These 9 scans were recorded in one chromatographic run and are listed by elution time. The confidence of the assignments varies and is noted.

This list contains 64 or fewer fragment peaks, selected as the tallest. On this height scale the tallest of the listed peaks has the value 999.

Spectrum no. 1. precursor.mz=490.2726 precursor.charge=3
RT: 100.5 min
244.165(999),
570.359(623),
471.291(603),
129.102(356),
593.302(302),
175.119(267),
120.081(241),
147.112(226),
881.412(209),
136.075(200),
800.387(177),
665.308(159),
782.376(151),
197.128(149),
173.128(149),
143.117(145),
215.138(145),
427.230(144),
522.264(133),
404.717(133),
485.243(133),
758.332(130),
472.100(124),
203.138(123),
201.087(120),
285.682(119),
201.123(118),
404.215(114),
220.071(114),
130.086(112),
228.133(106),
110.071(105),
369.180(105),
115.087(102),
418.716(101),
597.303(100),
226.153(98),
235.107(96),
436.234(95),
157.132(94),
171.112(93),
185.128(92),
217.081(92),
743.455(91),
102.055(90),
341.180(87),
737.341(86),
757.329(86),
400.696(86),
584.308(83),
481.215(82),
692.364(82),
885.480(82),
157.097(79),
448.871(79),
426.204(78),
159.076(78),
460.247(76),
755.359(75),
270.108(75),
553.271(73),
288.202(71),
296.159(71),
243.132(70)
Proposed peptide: GGQK[+114.0317]VDTVVGAVPK - 0.70
Fragment annotation: {"y1-H2O": 129.10, "y1-NH3": 130.09, "y1": 147.11, "y2-H2O": 226.15, "internal VGA": 228.13, "y2": 244.17, "y6++": 285.68, "b7++": 400.70, "y5": 471.29, "y6": 570.36, "b5": 584.31, "b7-H2O": 782.38, "b7": 800.39}

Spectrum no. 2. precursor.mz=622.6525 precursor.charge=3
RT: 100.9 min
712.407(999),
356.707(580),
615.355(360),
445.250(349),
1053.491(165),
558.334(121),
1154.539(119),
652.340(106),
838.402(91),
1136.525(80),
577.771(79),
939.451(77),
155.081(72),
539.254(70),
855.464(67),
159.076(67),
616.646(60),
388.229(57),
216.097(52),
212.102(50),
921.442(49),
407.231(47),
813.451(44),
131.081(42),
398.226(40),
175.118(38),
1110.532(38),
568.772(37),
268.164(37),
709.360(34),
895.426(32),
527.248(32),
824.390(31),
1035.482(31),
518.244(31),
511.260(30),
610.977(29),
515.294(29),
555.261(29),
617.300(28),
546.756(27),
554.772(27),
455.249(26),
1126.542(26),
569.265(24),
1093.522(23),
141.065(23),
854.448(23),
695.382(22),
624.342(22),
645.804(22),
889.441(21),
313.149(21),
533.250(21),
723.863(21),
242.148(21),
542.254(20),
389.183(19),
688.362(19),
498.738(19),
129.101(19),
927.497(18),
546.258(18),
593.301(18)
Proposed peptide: ASATAHIGETNTPGLGGK[+27.9949]R - 0.90
Fragment annotation: {"a2": 131.08, "b2-H2O": 141.07, "internal PG": 155.08, "b2": 159.08, "y1": 175.12, "b3-H2O": 212.10, "internal TN": 216.10, "internal PGL": 268.16, "b4-H2O": 313.15, "y7++": 356.71, "y3": 388.23, "y8-H2O++": 398.23, "y8++": 407.23, "y4": 445.25, "y9-H2O++": 455.25, "a6": 511.26, "b11-H2O++": 518.24, "b11++": 527.25, "b6": 539.25, "y5": 558.33, "b12-H2O++": 568.77, "b12-NH3++": 569.27, "b12++": 577.77, "y6": 615.36, "precursor-H2O+++": 616.65, "b13-H2O++": 617.30, "a7": 624.34, "b14-H2O++": 645.80, "b7": 652.34, "y7-NH3": 695.38, "b8": 709.36, "y7": 712.41, "y8": 813.45, "b9": 838.40, "y18-NH3++": 889.44, "b10-H2O": 921.44, "y9": 927.50, "b10": 939.45, "b11-H2O": 1035.48, "b11": 1053.49, "a12": 1126.54, "b12-H2O": 1136.53, "b12": 1154.54}

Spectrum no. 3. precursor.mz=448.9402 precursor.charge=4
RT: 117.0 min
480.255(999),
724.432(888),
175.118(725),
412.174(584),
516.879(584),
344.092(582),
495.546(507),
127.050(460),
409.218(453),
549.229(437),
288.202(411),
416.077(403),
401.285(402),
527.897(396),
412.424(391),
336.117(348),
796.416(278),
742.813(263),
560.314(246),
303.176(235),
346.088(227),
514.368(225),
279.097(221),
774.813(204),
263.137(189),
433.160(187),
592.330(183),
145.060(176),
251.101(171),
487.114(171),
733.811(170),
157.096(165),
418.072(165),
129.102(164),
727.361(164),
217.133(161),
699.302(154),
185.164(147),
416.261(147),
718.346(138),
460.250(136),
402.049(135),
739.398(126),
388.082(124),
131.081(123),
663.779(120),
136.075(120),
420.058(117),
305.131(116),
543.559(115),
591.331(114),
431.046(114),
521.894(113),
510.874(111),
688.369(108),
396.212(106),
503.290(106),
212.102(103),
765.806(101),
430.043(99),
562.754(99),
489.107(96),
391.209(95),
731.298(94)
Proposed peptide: FPSASDM[+15.9949]ESVQGSIQR and a calcium ion in place of two protons (+37.947 Da), position not fixed by the fragments - 0.40
Fragment annotation: {"y1": 175.12, "a2": 217.13, "y2": 303.18, "y15++++": 412.17, "y15++++ M+1": 412.42, "y3": 416.26, "y4": 503.29, "y5": 560.31, "y6": 688.37, "y13-CH4SO++": 699.30, "y13++": 731.30, "y14-CH4SO++": 742.81, "y14-H2O++": 765.81, "y14++": 774.81}

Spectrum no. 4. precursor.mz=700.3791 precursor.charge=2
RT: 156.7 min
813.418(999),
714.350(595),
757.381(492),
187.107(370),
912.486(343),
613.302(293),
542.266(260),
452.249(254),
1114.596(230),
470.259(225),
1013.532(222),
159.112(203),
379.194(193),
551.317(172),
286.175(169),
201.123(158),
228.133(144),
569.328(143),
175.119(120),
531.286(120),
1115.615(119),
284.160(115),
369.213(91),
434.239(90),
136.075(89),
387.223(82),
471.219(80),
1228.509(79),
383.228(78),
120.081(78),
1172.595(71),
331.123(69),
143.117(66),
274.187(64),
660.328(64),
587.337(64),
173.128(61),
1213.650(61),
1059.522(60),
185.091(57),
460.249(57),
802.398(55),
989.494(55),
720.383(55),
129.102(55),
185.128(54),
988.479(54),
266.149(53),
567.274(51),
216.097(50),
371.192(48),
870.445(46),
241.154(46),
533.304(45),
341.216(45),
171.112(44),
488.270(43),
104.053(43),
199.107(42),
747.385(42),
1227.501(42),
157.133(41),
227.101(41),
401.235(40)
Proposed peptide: SVVTTVVTAAD[-18.0106]AAGR - 0.85
Fragment annotation: {"a2": 159.11, "internal VT-CO": 173.13, "y1": 175.12, "b2": 187.11, "internal VT": 201.12, "b3": 286.18, "b4-H2O": 369.21, "b4": 387.22, "internal VVTT": 401.24, "b5-H2O": 470.26, "b5": 488.27, "y6": 542.27, "b6-H2O": 569.33, "b6": 587.34, "y7": 613.30, "y8": 714.35, "y9": 813.42, "y10": 912.49, "y11": 1013.53, "y13": 1213.65}

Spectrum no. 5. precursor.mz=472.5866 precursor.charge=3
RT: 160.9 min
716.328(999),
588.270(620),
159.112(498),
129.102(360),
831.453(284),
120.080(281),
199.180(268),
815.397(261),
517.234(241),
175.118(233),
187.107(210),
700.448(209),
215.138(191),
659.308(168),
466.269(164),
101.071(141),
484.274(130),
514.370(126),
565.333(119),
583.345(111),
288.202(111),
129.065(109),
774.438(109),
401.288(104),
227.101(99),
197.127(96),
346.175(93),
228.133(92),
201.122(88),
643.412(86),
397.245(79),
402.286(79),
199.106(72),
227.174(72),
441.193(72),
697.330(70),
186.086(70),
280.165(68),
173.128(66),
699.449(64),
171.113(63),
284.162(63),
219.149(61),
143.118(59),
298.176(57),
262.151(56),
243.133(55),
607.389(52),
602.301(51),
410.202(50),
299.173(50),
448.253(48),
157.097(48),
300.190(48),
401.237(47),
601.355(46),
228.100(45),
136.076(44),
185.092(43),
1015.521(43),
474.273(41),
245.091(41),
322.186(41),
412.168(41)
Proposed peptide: SVITTVVGAAD[-18.0106]SASR - 0.60; alternatively SVITTVVGAADS[-18.0106]ASR - 0.25
The site of the modification is ambiguous.
Fragment annotation, assuming the first: {"internal GA-CO": 101.07, "internal GA": 129.07, "internal VG-CO": 129.10, "internal VG": 157.10, "a2": 159.11, "internal TV-CO": 173.13, "y1": 175.12, "b2": 187.11, "internal IT-H2O": 197.13, "internal TV": 201.12, "internal IT": 215.14, "internal VGA": 228.13, "y2": 262.15, "internal VGAA": 299.17, "b3": 300.19, "b4": 401.24, "b5-H2O": 484.27, "y5": 517.23, "b6-H2O": 583.35, "y6": 588.27, "b6": 601.36, "y7": 659.31, "y8": 716.33, "y9": 815.40, "y11": 1015.52}

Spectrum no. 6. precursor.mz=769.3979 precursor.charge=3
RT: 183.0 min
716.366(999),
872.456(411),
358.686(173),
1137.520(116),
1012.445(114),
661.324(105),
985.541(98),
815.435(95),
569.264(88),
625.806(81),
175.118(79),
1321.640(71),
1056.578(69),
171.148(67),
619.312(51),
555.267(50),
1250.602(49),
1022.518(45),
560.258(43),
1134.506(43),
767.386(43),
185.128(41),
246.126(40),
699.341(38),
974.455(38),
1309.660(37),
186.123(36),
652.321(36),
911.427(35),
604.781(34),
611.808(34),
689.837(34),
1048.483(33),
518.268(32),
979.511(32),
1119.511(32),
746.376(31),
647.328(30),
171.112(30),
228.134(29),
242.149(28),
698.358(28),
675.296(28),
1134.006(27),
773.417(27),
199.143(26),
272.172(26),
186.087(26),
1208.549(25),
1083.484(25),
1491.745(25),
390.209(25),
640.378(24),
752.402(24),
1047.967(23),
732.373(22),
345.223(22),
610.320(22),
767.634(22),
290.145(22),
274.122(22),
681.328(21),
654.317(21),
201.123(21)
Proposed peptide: C[+57.0215]LNGLK[+58.0055]ETYIALGVPTQSAGR - 0.65
Fragment annotation: {"internal GL": 171.11, "y1": 175.12, "internal IA": 185.13, "internal LN": 228.13, "internal ALG": 242.15, "a2": 246.13, "b2": 274.12, "y7++": 358.69, "y4": 390.21, "y5": 518.27, "b9-H2O++": 560.26, "b9++": 569.26, "y6": 619.31, "b10++": 625.81, "b11-H2O++": 652.32, "b11++": 661.32, "y7-H2O": 698.36, "y7-NH3": 699.34, "y7": 716.37, "b13++": 746.38, "y8": 815.44, "y9": 872.46, "b8": 974.46, "y10": 985.54, "y11": 1056.58, "b9-H2O": 1119.51, "b9": 1137.52, "b10": 1250.60, "b11": 1321.64, "b13": 1491.75}

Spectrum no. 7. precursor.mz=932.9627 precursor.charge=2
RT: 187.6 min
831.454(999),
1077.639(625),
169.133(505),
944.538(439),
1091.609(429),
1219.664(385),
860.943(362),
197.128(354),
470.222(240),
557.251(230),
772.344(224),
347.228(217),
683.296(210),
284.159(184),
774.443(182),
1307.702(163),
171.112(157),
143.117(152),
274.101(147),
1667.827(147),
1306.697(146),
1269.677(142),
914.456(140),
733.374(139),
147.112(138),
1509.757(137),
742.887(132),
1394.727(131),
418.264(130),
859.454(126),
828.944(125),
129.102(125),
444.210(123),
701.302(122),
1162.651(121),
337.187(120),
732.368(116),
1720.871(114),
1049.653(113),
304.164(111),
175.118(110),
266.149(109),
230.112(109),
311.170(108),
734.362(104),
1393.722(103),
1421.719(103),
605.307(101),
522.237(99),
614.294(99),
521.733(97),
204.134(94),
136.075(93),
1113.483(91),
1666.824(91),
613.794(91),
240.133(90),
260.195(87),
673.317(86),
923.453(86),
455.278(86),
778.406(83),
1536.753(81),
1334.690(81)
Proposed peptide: AVSADS[+27.9949]SGAFIGGGELASLK - 0.60; alternatively AVSADSS[+27.9949]GAFIGGGELASLK - 0.30
The site of the modification is ambiguous.
Fragment annotation, assuming the first: {"y1-H2O": 129.10, "a2": 143.12, "y1": 147.11, "b2": 171.11, "b3-H2O": 240.13, "y2": 260.20, "internal SAD": 274.10, "b4-H2O": 311.17, "y3": 347.23, "y4": 418.26, "b5": 444.21, "y9": 831.45, "y10": 944.54, "y11": 1091.61, "y12": 1162.65, "y13": 1219.66, "y14": 1306.70, "y14 M+1": 1307.70, "y15": 1421.72, "y16": 1536.75}

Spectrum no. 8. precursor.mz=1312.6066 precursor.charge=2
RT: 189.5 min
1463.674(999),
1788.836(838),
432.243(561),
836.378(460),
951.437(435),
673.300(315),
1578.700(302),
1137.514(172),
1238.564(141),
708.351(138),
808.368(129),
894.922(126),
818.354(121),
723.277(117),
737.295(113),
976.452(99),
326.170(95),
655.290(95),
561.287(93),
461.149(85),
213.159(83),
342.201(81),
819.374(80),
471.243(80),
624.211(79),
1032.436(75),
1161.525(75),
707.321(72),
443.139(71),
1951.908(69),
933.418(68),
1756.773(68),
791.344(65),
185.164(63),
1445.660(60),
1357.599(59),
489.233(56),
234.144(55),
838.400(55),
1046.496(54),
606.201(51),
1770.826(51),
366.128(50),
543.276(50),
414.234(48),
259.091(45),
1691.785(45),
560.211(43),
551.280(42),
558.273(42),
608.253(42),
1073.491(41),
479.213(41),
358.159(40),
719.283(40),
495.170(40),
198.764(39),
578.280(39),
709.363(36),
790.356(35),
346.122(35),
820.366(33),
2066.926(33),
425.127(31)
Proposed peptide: IVEESDYPIDPQTWN[+0.9840]QFEPTSK - 0.60; alternatively IVEESDYPIDPQTWNQ[+0.9840]FEPTSK - 0.35
The site of the modification is ambiguous.
Fragment annotation, assuming the first: {"a2": 185.16, "b2": 213.16, "y2": 234.14, "internal EE": 259.09, "internal PID": 326.17, "b3": 342.20, "internal EES": 346.12, "internal VEE": 358.16, "internal SDY": 366.13, "y4-H2O": 414.23, "y4": 432.24, "internal EESD": 461.15, "b4": 471.24, "internal DYPI": 489.23, "internal ESDY": 495.17, "y5-H2O": 543.28, "internal PIDPQ": 551.28, "b5": 558.27, "y5": 561.29, "b6-H2O": 655.29, "b6": 673.30, "y6": 708.35, "b7-H2O": 818.35, "y15++": 894.92, "b8": 933.42, "y8": 951.44, "y16++": 976.45, "b9": 1046.50, "y9": 1137.51, "b10": 1161.53, "y10": 1238.56, "y12-H2O": 1445.66, "y12": 1463.67, "y13": 1578.70, "y14": 1691.79, "y15-H2O": 1770.83, "y15": 1788.84, "y16": 1951.91, "y17": 2066.93}

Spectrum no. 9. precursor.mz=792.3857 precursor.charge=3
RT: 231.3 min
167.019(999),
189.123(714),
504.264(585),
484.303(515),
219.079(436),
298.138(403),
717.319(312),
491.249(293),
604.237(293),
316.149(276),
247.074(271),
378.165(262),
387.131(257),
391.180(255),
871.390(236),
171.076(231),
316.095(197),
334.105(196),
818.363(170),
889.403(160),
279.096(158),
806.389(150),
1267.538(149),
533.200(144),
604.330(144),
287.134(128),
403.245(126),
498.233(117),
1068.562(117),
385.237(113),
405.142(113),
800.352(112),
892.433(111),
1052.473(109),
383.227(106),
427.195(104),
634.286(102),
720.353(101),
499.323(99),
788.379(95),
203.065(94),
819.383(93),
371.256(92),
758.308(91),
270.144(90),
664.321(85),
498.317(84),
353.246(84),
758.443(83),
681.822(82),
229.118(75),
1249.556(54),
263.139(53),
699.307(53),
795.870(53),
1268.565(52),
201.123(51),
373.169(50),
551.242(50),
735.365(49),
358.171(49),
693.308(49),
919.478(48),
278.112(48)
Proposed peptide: DMSAQALTAYNTLLDYVIN[+0.9840]SLG with an M+1 precursor - 0.90
Fragment annotation: {"y2": 189.12, "internal SL": 201.12, "internal N[+0.9840]S": 203.07, "a2": 219.08, "internal LD": 229.12, "b2": 247.07, "internal YV": 263.14, "internal YN": 278.11, "internal DY": 279.10, "internal SAQ": 287.13, "internal IN[+0.9840]S-H2O": 298.14, "b3-H2O": 316.10, "internal IN[+0.9840]S": 316.15, "b3": 334.11, "internal SAQA": 358.17, "y4-H2O": 373.17, "internal DYV": 378.17, "b4-H2O": 387.13, "y4": 391.18, "b4": 405.14, "internal LDYV": 491.25, "y5": 504.26, "b5": 533.20, "b6": 604.24, "b7-H2O": 699.31, "b7": 717.32, "b8-H2O": 800.35, "b8": 818.36, "b9-H2O": 871.39, "b9": 889.40, "b10": 1052.47, "b12-H2O": 1249.56}

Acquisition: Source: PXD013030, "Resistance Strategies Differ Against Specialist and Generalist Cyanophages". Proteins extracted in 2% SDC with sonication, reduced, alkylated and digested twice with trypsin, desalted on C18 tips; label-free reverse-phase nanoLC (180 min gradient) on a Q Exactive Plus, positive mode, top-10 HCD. Recorded for this sample: organism: Synechococcus; treatment: cyanophage infection. The digestion used trypsin. Fragmentation | HCD.